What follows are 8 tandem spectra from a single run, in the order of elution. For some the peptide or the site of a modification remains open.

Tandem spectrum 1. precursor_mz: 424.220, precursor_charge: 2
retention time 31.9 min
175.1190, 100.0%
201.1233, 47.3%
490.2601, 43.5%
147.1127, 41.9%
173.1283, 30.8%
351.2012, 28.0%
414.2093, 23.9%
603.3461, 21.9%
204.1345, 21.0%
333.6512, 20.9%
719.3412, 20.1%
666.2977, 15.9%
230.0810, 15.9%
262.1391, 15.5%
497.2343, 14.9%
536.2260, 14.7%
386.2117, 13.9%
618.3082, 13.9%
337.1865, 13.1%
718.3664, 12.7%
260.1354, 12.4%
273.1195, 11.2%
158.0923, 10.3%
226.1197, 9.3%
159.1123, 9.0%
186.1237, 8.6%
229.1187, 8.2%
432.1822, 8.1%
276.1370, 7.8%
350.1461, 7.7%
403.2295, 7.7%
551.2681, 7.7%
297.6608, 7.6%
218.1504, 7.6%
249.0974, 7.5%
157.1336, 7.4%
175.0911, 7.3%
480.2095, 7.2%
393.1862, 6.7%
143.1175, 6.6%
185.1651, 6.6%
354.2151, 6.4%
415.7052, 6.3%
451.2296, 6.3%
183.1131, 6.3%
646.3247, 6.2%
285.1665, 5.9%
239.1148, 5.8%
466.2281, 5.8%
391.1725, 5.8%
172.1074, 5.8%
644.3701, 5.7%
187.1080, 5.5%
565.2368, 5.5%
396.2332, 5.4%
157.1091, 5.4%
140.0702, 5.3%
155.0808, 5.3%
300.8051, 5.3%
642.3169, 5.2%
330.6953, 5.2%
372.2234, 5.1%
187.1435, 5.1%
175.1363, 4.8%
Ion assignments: 147.1127: y(1) +K; 204.1345: y(2) +G; 351.2012: y(3) +F; 466.2281: y(4) +D; 719.3412: y(7) +D(-h2o)GV; 226.1197: b(2) +KD(-h2o); 497.2343: b(5) +GVD; 186.1237: y(2)-H2O; 187.1080: y(2)-NH3; 480.2095: b(5)-NH3; 415.7052: parent-NH3(2+)
Call: KD(-h2o)GVDFGK (confidence 80%) / KDGVD(-h2o)FGK (confidence 5%)
Positional isomers that this scan does not fully resolve.
Species: Rattus norvegicus

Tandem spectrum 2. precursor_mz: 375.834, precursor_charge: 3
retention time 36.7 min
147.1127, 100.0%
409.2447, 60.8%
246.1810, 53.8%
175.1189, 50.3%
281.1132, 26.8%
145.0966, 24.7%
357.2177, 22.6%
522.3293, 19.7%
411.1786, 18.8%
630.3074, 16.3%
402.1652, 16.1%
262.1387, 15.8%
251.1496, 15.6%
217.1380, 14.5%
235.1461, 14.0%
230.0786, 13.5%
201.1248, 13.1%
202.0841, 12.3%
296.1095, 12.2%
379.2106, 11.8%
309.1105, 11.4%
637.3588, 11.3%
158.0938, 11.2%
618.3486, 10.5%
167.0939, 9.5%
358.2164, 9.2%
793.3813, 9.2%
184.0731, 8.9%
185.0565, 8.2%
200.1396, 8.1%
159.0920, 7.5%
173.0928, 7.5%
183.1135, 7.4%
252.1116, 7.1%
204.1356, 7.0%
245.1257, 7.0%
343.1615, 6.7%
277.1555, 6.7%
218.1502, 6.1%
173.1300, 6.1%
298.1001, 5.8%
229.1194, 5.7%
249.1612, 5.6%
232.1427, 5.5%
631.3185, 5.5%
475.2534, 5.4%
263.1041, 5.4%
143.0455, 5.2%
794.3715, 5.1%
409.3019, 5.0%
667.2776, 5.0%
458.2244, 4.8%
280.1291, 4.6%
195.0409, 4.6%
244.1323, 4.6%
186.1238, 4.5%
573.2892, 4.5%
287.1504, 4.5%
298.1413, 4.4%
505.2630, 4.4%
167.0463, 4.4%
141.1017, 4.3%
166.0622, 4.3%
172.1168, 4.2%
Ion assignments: 175.1189: y(1) +R; 232.1427: y(2) +G; 379.2106: y(3) +F; 573.2892: y(4) +H(cam); 287.1504: y(4)(2+); 630.3074: y(5) +G; 793.3813: y(6) +Y; 173.0928: b(2) +TA; 158.0938: y(1)-NH3; 145.0966: a(2)
Call: TAC(cam)YGH(cam)FGR (confidence 90%)
Formula: C48H68N16O14S
Theoretical neutral mass: 1124.4822 Da
Matched intensity: 18%
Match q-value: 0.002
Species: Rattus norvegicus
Stretches of unproven order: T1-A2

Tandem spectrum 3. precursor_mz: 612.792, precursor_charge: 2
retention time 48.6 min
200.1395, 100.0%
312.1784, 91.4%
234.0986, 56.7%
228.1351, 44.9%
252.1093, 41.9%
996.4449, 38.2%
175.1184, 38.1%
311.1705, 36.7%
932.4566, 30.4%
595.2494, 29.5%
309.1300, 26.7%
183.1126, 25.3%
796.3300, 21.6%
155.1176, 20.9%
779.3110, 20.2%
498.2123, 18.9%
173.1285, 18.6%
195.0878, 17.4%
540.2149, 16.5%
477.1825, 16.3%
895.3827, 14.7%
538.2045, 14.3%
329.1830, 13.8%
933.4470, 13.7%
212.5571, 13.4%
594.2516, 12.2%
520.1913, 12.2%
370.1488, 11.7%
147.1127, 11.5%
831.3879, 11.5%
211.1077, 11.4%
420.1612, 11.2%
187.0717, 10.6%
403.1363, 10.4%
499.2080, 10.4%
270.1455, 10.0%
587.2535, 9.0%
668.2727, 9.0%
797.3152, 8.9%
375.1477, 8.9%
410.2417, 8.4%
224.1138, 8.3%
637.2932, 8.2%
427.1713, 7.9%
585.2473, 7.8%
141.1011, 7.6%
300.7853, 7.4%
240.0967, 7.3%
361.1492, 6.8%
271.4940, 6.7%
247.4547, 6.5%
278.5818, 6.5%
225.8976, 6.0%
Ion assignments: 147.1127: y(1) +K; 540.2149: y(4) +DM(ox)M; 668.2727: y(5) +Q; 796.3300: y(6) +Q; 996.4449: y(8) +TV; 228.1351: b(2) +NL; 329.1830: b(3) +T; 779.3110: y(6)-NH3; 211.1077: b(2)-NH3; 311.1705: b(3)-H2O; 410.2417: b(4)-H2O; 200.1395: a(2)
Call: NLTVQQDM(ox)MK at M+1 (confidence 55%) / NLTVQQDMM(ox)K at M+1 (confidence 45%)
Positional isomers that this scan does not fully resolve.
Species: Rattus norvegicus

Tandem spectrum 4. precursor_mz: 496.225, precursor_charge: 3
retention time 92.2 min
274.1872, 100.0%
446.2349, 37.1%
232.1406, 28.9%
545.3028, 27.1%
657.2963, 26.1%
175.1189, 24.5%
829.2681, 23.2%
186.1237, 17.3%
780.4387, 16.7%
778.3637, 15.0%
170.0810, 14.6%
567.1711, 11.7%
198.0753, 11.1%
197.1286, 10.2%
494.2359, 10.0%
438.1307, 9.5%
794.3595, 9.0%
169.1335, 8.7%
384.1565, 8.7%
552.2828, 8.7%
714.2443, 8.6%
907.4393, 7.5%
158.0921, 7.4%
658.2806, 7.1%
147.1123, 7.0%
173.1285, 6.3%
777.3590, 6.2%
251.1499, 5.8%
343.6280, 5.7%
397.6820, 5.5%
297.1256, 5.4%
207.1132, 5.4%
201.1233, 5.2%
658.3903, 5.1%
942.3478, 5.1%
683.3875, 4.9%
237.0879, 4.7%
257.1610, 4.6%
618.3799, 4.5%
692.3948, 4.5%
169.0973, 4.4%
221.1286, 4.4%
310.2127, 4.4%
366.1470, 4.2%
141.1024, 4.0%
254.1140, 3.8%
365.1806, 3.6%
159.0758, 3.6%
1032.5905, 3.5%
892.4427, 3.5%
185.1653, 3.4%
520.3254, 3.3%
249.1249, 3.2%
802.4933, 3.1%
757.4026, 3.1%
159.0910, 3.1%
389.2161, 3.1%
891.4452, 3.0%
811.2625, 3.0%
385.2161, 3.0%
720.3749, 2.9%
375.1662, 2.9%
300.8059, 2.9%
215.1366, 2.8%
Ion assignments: 175.1189: y(1) +R; 274.1872: y(2) +V; 389.2161: y(3) +D; 446.2349: y(4) +G; 545.3028: y(5) +V; 658.3903: y(6) +I; 438.1307: b(3) +LRD(fe); 567.1711: b(4) +E; 714.2443: b(5) +F; 829.2681: b(6) +D; 942.3478: b(7) +I; 158.0921: y(1)-NH3; 257.1610: y(2)-NH3; 811.2625: b(6)-H2O
Call: LRDEFDIVGDVR + an iron(III) ion in place of three protons (+52.911 Da) (site open) (confidence 90%)
Species: Rattus norvegicus

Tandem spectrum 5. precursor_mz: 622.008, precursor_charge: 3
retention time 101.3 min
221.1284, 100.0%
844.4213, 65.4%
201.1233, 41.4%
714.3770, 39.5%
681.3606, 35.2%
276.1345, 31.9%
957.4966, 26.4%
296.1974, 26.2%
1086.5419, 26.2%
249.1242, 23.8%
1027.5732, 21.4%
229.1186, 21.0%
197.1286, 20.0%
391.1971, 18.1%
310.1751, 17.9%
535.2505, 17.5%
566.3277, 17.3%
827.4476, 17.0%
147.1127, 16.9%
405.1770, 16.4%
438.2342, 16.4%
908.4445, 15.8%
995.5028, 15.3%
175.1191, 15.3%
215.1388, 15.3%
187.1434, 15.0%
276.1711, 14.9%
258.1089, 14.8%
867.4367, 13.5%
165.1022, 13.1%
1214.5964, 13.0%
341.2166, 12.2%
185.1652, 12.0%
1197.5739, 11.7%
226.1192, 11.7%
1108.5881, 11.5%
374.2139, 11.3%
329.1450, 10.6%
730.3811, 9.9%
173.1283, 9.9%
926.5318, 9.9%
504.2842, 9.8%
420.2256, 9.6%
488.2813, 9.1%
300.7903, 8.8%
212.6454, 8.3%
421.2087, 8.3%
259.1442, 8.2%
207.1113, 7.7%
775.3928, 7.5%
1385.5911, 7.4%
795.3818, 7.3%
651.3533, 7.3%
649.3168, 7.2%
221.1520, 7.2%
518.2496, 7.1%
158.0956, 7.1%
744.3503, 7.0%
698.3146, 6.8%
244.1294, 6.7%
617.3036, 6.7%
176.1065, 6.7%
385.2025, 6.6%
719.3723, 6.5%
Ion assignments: 175.1191: y(1) +R; 374.2139: y(3) +QA; 617.3036: y(5) +QD; 730.3811: y(6) +L; 867.4367: y(7) +H; 995.5028: y(8) +Q; 1108.5881: y(9) +I; 775.3928: y(13)(2+); 215.1388: b(2) +LT; 197.1286: b(2)-H2O; 296.1974: b(3)-H2O; 187.1434: a(2)
Call: LTVIAEQIQHLQDQAR at M+1 (confidence 98%)
Formula: C80H135N25O26
Theoretical neutral mass: 1862.0010 Da
Matched intensity: 16%
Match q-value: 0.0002
Species: Rattus norvegicus
Stretches of unproven order: L1-T2, I4-Q7, Q12-D13, Q14-A15

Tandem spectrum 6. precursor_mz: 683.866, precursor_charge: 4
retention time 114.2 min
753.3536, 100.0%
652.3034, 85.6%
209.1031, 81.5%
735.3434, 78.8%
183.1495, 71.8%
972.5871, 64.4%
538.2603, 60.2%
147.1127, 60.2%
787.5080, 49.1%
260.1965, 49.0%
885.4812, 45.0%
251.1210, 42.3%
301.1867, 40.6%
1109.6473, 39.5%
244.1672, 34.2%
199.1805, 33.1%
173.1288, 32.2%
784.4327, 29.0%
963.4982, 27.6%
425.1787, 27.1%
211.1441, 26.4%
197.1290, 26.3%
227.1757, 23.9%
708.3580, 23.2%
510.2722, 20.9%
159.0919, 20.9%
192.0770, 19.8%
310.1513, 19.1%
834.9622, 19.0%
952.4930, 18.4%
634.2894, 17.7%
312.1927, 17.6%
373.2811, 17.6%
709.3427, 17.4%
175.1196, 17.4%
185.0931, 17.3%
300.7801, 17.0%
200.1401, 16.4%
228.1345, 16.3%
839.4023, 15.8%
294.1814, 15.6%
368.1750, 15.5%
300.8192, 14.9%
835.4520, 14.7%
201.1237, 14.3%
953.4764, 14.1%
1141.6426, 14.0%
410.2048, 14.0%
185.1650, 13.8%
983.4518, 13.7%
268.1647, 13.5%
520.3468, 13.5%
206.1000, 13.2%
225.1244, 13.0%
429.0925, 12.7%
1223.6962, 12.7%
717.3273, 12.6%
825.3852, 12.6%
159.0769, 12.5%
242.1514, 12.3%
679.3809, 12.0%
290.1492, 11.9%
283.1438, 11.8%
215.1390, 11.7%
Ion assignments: 147.1127: y(1) +K; 260.1965: y(2) +L; 373.2811: y(3) +L; 520.3468: y(4) +F; 787.5080: y(7) +PVA; 972.5871: y(9) +GQ; 1109.6473: y(10) +H; 784.4327: y(15)(2+); 834.9622: y(16)(2+) +T; 885.4812: y(17)(2+) +T; 209.1031: b(2) +AH; 310.1513: b(3) +T; 425.1787: b(4) +D; 538.2603: b(5) +I; 652.3034: b(6) +N; 753.3536: b(7) +T; 963.4982: b(9) +PL; 634.2894: b(6)-H2O; 735.3434: b(7)-H2O; 368.1750: b(7)-H2O(2+); 183.1495: int PL-CO; 197.1290: int PV; 199.1805: int LL-CO; 200.1401: int IN-CO; 211.1441: int PL; 215.1390: int LT; 227.1757: int LL; 228.1345: int IN; 268.1647: int PVA; 294.1814: int TPL-H2O; 312.1927: int TPL
Call: AHTDINTPLTTSSGNLHGQPVAFLLK (confidence 99%)
Formula: C121H194N34O38
Theoretical neutral mass: 2731.4293 Da
Matched intensity: 67%
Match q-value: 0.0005
Species: Rattus norvegicus
Stretches of unproven order: A1-H2, P8-L9, S12-L16, G18-Q19, P20-A22

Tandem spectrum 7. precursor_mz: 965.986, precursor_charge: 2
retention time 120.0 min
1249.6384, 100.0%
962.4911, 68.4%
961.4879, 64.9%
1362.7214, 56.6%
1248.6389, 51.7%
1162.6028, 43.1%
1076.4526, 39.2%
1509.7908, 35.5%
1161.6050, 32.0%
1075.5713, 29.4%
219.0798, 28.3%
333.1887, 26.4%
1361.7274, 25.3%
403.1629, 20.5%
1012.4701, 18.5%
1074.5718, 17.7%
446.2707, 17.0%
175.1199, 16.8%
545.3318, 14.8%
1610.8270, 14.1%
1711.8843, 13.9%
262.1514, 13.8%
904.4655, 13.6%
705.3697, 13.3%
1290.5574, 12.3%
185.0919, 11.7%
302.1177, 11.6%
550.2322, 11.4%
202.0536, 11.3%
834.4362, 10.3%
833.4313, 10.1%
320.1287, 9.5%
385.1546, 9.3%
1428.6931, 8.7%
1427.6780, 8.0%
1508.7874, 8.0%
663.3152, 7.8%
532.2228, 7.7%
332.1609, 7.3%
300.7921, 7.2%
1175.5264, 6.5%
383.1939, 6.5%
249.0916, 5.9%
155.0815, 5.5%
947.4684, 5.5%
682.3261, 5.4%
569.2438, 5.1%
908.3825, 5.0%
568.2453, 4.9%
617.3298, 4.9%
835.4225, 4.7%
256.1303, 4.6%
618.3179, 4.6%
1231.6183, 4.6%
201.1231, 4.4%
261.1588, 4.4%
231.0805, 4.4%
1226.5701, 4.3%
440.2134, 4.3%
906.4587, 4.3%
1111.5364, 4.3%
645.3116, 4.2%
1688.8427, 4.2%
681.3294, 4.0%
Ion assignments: 175.1199: y(1) +R; 262.1514: y(2) +S; 333.1887: y(3) +A; 446.2707: y(4) +I; 705.3697: y(6) +C(cam)V; 833.4313: y(7) +Q; 904.4655: y(8) +A; 961.4879: y(9) +G; 1074.5718: y(10) +L; 1161.6050: y(11) +S; 1248.6389: y(12) +S; 1361.7274: y(13) +L; 1508.7874: y(14) +F; 219.0798: b(2) +AM(ox); 320.1287: b(3) +T; 568.2453: b(5) +TF; 681.3294: b(6) +L; 1231.6183: y(12)-NH3; 155.0815: b(2)-CH4SO; 256.1303: b(3)-CH4SO; 302.1177: b(3)-H2O; 403.1629: b(4)-H2O; 550.2322: b(5)-H2O; 617.3298: b(6)-CH4SO; 663.3152: b(6)-H2O; 201.1231: int LS; 231.0805: int M(ox)T-H2O; 249.0916: int M(ox)T; 261.1588: int FL; 569.2438: b(5) M+1; 834.4362: y(7) M+1; 962.4911: y(9) M+1; 1075.5713: y(10) M+1; 1162.6028: y(11) M+1; 1249.6384: y(12) M+1; 1362.7214: y(13) M+1; 1509.7908: y(14) M+1
Call: AM(ox)TTFLSSLGAQC(cam)VIASR at M+2 (confidence 99%)
Formula: C81H137N23O27S2
Theoretical neutral mass: 1927.9496 Da
Matched intensity: 76%
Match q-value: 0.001
Species: Rattus norvegicus
Stretches of unproven order: A1-M2, C13-V14

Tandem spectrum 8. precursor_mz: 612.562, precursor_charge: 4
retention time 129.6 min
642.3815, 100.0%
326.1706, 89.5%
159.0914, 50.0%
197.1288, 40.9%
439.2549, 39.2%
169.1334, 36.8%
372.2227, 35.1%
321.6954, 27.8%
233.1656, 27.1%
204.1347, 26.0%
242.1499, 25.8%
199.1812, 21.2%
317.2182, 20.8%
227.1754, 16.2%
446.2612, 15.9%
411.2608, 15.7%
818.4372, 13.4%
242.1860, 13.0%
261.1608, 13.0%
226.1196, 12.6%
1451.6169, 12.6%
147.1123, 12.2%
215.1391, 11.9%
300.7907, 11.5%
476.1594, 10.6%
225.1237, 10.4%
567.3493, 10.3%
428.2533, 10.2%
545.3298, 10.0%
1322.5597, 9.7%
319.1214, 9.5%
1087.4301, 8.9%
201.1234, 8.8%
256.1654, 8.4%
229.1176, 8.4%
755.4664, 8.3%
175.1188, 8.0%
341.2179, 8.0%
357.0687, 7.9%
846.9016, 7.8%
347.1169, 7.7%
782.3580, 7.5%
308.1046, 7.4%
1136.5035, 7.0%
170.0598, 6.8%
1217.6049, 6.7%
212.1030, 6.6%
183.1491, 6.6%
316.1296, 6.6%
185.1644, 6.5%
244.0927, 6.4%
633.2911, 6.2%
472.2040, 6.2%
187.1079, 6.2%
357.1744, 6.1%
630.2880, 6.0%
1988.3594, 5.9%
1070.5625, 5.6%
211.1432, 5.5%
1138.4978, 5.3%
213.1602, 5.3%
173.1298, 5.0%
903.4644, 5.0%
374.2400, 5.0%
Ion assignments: 204.1347: y(1) +K(cam); 317.2182: y(2) +I; 446.2612: y(3) +E; 545.3298: y(4) +V; 642.3815: y(5) +P; 321.6954: y(5)(2+); 755.4664: y(6) +I; 242.1499: b(2) +LQ; 357.1744: b(3) +D; 472.2040: b(4) +D; 1217.6049: b(10); 187.1079: y(1)-NH3; 428.2533: y(3)-H2O; 225.1237: b(2)-NH3; 326.1706: int PVE; 372.2227: int DKK; 439.2549: int EIPV; 476.1594: int C(cam)WE; 159.0914: imm(W)
Call: LQDDKKDNLFC(cam)WEIPVEIK(cam) (confidence 75%)

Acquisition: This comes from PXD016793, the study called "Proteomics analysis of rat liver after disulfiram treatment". In terms of species, the sample is from Rattus norvegicus. Sample details: strain: Sprague-Dawley; material: liver; treatment: disulfiram; dose: 100 mg/kg body weight; medium: standard diet; time: 12 weeks. The protein sample was treated with trypsin for digestion. Fragmentation by HCD; spectra measured on Q Exactive.